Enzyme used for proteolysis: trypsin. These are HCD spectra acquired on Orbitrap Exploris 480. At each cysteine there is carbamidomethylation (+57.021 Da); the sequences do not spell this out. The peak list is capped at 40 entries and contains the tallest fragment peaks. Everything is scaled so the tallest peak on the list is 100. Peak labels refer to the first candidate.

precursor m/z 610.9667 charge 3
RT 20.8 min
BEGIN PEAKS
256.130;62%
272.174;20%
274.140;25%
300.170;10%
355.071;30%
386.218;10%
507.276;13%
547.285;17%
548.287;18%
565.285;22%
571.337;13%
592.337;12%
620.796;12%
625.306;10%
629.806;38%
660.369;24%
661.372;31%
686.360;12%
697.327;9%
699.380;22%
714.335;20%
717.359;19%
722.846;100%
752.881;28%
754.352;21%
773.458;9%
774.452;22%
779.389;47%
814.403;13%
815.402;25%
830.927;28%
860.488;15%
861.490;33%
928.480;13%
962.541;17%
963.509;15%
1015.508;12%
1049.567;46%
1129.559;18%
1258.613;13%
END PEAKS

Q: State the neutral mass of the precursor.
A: Result 1829.878 Da; calc: (m/z − 1.00728) × 3.

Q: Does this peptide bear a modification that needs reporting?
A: No reportable modification.

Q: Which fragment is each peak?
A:
  272.174 y2 +PR
  386.218 y3 +N
  571.337 y5 +GK
  686.360 y6 +D
  815.402 y7 +E
  928.480 y8 +L
  1015.508 y9 +S
  1129.559 y10 +N
  565.285 y10^2
  1258.613 y11 +E
  629.806 y11^2
  722.846 y12^2 +W
  779.389 y13^2 +I
  274.140 b3 +SSV
  620.796 y11-H2O^2
  256.130 b3-H2O
  714.335 b13-H2O^2
  300.170 IW internal

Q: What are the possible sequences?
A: SSVIWENSLEDGKNPR
Estimated probability: 0.90
Looks chimeric with: GISTSILNQASK, 2+, precursor 609.84. Ions: y5 547.285, y6 660.369, y7 773.458, y8 860.488